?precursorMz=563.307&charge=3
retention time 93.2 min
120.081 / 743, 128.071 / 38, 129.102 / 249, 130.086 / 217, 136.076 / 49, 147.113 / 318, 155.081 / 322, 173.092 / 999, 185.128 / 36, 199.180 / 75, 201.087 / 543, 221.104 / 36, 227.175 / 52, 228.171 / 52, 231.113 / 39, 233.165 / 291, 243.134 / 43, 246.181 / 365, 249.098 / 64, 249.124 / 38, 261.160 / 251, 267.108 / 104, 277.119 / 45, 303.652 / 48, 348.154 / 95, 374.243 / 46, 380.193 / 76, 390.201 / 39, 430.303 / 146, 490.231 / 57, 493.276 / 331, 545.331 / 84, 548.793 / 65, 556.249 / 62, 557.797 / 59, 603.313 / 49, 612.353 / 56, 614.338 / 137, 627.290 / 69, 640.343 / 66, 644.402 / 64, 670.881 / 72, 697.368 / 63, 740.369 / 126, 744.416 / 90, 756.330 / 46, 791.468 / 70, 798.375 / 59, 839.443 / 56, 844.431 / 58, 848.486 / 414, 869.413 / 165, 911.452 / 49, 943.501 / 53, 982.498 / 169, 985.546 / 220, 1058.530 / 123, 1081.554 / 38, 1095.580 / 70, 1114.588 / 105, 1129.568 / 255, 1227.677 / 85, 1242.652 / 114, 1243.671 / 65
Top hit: AEFLLEHGFVDAIVK
Confidence in the match: 0.99
Not ruled out: none
Modified residues: none | Molecular formula: C80H122N18O22 | Calculated mass: 1686.8981 Da | Matched intensity: 74% | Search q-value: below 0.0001 | Protein match: Acetyl-coenzyme A carboxylase carboxyl transferase subunit beta (accD, A0AAX1K383) | Residues: 255-269 | Species: Streptococcus mutans | Residues whose order the peaks leave open: A1-E2, A12-I13
Assignments:
  120.081 Imm-F
  129.102 y1-H2O
  130.086 y1-NH3
  147.113 y1
  173.092 a2
  185.128 int AI
  199.180 int LL-CO
  201.087 b2
  227.175 int LL
  228.171 y2-H2O
  233.165 int FL-CO
  243.134 int LE
  246.181 y2
  249.098 int EH-H2O
  249.124 int EF-CO
  261.160 int FL
  267.108 int EH
  277.119 int EF
  348.154 b3
  374.243 int FLL
  380.193 int LEH
  390.201 int EFL
  430.303 y4
  493.276 y9(2+)
  545.331 y5
  548.793 y10-H2O(2+)
  557.797 y10(2+)
  614.338 y11(2+)
  644.402 y6
  670.881 y12(2+)
  744.416 y13(2+)
  791.468 y7
  848.486 y8
  985.546 y9
  1114.588 y10
  1227.677 y11

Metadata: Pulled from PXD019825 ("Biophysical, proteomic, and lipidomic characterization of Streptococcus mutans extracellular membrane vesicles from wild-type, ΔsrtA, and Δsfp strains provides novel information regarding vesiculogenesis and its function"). Organism of origin: Streptococcus mutans serotype C. Experimental condition: material: cytoplasmic membrane; medium: Terleckyj defined medium; genotype: wild type. The peptides come from proteins digested with trypsin. The peptides were measured on Q Exactive HF.